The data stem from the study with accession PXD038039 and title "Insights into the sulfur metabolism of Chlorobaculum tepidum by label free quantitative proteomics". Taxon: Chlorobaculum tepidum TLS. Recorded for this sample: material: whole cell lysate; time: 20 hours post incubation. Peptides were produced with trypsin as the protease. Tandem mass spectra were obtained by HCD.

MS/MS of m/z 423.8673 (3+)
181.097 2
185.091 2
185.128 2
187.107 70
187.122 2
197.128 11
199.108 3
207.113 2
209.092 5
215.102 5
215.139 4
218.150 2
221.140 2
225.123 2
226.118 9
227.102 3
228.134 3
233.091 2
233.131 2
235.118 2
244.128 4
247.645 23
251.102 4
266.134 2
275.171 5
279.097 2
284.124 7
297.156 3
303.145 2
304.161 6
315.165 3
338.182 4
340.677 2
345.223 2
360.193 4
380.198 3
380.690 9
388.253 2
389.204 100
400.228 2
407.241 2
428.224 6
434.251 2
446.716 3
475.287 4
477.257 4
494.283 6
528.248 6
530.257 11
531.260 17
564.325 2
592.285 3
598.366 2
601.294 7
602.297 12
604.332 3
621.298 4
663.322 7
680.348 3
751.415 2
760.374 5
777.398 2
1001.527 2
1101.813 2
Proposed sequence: DVYDPADYRR
How sure: 0.99
Other contenders: none
Mods: none
Explained intensity: 60%
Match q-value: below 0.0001
Protein: CAAX prenyl protease 1, putative (CT1509, Q8KCB5)
Position in protein: 42-51
Taxon: Chlorobaculum tepidum
Stretches of unproven order: D1-V2, A6-D7, Y8-R10
Fragment assignments: {"a2": 187.107, "b2": 215.102, "y3(2+)": 247.645, "int(YD-CO)": 251.102, "int(YD)": 279.097, "int(DPA)": 284.124, "y5(2+)": 340.677, "y6-H2O(2+)": 380.198, "y6-NH3(2+)": 380.690, "y6(2+)": 389.204, "y7(2+)": 446.716, "y3-NH3": 477.257, "y3": 494.283, "y8(2+)": 528.248, "y4-NH3": 592.285, "y5-NH3": 663.322, "y5": 680.348, "y6-NH3": 760.374, "y6": 777.398}